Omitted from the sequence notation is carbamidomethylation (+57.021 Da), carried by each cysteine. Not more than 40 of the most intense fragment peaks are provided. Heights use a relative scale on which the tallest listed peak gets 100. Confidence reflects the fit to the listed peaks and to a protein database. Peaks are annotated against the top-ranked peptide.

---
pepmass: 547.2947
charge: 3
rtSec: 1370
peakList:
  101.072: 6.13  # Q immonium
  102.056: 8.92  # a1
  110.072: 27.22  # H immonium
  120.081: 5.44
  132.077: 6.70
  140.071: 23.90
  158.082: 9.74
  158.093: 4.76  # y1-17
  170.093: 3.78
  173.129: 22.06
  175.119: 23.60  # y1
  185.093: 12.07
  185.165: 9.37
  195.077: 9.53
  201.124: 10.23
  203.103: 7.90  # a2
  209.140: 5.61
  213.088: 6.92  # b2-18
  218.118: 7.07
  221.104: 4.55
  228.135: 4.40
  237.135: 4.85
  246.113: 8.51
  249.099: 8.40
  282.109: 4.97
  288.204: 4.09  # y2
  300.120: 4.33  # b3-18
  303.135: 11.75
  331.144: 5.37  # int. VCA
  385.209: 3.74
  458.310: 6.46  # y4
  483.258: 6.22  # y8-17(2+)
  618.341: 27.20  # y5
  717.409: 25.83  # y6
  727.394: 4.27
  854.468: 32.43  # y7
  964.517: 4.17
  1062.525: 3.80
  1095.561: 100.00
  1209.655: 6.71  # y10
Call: ETSLLNQHVCAVIR - confident
Modifications: only the fixed ones
Monoisotopic mass: 1638.8512 Da
Error: +6.8 ppm
Backbone bonds with an ion: 7 of 13
Organism: Equus caballus
Observed mass: 1638.862 Da

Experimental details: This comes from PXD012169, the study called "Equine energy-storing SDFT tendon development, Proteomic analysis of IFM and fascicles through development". The sample comes from Equus caballus. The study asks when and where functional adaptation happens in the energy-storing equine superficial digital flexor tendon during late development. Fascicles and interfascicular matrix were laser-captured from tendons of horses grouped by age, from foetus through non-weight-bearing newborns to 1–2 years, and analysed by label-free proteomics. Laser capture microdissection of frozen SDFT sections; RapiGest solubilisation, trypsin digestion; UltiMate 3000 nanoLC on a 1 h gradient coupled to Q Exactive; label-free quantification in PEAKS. Sample conditions: material: superficial digital flexor tendon interfascicular matrix; time: foetus (6-9 months gestation). The digest was prepared with trypsin. Spectra from Q Exactive.